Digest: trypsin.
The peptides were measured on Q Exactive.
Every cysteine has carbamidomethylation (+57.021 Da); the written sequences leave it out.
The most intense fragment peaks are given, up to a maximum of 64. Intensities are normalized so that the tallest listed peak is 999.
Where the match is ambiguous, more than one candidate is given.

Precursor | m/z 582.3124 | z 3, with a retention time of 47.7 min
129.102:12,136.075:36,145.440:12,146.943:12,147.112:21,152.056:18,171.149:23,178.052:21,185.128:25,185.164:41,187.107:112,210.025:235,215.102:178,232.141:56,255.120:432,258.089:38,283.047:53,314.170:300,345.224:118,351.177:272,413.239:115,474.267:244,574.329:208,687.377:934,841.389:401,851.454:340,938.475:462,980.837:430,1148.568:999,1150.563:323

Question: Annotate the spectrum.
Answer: 136.075 -> immonium Y, 185.128 -> internal LA, 187.107 -> a(2), 215.102 -> b(2), 232.141 -> y(2), 314.170 -> b(3), 345.224 -> y(3), 413.239 -> b(4), 474.267 -> y(4), 687.377 -> y(6), 1148.568 -> y(11)

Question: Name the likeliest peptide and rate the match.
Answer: DVVVLAGGPSYNVELGR [99%]